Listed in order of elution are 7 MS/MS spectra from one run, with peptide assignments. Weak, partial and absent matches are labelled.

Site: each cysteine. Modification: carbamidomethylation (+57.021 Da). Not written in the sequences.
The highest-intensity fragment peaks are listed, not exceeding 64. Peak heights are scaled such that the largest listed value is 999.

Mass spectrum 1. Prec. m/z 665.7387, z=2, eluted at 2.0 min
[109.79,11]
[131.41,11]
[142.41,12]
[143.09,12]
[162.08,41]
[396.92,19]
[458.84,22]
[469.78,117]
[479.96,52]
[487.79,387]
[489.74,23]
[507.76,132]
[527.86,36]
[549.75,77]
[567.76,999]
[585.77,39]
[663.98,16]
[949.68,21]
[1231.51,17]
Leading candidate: none found

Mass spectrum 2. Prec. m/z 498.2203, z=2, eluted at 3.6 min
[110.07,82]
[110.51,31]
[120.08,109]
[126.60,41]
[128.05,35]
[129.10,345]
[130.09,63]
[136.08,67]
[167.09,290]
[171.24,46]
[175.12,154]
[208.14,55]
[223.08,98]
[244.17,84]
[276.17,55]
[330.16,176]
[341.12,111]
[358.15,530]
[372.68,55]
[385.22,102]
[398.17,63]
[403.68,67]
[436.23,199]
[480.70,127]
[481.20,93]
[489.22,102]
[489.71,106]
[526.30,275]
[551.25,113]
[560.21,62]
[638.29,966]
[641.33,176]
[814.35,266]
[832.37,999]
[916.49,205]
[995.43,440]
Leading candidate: not identified

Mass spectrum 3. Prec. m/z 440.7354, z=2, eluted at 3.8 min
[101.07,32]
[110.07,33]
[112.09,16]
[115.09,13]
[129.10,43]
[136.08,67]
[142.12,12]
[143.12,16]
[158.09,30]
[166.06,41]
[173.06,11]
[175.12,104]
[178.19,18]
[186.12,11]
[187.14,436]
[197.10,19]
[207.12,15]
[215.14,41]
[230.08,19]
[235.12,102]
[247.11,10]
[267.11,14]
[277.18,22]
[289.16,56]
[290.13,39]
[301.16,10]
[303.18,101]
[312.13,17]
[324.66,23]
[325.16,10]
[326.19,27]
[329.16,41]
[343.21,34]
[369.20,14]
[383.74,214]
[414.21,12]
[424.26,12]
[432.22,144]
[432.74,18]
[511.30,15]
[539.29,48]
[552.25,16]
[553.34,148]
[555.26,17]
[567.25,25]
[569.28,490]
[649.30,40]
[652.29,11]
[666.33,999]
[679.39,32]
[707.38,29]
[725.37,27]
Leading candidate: not identified
Some peaks fit a peptide that may have been co-isolated: DGRPLPAR, 2+, precursor 441.25. Ions: b2 = 173.06, y1 = 175.12, b3 = 329.16, y3 = 343.21, b5 = 539.29, y5 = 553.34, b7 = 707.38

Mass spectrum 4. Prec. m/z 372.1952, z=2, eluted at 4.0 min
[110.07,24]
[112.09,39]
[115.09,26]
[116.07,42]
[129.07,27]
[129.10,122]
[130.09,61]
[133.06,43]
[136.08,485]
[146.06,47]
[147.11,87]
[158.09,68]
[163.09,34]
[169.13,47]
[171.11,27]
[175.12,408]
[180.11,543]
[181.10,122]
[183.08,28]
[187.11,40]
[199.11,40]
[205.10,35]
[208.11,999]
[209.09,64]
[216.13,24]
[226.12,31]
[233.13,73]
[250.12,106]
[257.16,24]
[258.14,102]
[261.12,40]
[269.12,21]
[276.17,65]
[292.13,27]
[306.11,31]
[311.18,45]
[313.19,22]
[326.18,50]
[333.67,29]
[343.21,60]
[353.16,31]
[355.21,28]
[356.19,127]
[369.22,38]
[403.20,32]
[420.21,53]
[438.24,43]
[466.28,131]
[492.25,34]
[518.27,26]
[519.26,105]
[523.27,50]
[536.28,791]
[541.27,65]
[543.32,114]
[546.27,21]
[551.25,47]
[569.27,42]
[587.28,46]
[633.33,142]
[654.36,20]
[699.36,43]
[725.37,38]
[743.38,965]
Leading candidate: unassigned

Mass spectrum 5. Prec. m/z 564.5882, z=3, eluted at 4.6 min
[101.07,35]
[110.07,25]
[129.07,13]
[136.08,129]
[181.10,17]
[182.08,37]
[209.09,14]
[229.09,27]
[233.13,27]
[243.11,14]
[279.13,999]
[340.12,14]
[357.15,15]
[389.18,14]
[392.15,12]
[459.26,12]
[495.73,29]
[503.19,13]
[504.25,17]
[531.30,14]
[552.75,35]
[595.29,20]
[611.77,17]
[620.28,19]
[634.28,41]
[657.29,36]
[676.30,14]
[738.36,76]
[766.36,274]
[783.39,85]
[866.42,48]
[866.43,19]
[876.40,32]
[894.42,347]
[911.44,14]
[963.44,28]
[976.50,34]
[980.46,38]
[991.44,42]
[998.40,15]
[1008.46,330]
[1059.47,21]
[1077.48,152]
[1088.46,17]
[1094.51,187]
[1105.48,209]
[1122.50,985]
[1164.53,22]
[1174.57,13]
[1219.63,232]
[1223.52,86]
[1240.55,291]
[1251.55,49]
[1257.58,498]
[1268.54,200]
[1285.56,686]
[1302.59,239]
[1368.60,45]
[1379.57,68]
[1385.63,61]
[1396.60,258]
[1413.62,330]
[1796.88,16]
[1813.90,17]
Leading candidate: no reliable match

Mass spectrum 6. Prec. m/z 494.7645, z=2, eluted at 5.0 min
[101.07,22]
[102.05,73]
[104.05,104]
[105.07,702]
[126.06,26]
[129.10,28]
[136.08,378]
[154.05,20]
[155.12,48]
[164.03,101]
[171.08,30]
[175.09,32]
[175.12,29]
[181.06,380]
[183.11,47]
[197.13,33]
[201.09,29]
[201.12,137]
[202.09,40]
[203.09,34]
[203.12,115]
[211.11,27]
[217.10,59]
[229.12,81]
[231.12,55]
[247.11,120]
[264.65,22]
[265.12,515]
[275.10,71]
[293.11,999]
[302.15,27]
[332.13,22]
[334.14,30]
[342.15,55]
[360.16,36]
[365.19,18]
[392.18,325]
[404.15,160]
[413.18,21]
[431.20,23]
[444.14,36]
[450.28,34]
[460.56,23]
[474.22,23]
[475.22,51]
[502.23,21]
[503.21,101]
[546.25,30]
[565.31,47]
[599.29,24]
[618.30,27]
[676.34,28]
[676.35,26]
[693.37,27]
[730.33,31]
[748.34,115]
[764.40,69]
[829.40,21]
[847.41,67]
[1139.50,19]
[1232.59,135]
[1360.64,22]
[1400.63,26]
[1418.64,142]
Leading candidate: not identified

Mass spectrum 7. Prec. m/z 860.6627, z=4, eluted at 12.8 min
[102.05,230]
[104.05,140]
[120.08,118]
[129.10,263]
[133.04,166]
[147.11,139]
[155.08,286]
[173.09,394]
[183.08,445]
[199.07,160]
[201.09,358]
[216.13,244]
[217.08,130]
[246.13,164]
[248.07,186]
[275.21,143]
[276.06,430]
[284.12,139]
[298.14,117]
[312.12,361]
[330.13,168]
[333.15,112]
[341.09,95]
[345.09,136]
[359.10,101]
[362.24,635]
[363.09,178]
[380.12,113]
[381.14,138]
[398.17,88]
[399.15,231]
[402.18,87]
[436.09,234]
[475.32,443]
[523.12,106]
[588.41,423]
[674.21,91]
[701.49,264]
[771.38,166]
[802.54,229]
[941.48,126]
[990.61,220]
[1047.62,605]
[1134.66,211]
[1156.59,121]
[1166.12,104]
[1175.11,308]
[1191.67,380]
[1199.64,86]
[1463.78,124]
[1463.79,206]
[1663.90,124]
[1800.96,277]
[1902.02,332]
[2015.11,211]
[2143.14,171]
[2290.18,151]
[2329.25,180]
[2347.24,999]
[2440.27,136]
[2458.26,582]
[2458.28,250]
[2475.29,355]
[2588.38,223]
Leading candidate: none found

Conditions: The study provides deep-scale proteomes of cell lines used in SARS-CoV-2 research (Calu-3, Caco-2, ACE2-transfected A549 and Vero E6) and follows proteome changes in Vero E6 cells on viral infection. It also builds spectral libraries for DIA and PRM assays of SARS-CoV-2 proteins. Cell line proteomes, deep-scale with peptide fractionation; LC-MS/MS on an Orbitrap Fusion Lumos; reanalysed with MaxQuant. Digestion was done with trypsin. Instrument: Orbitrap Fusion Lumos.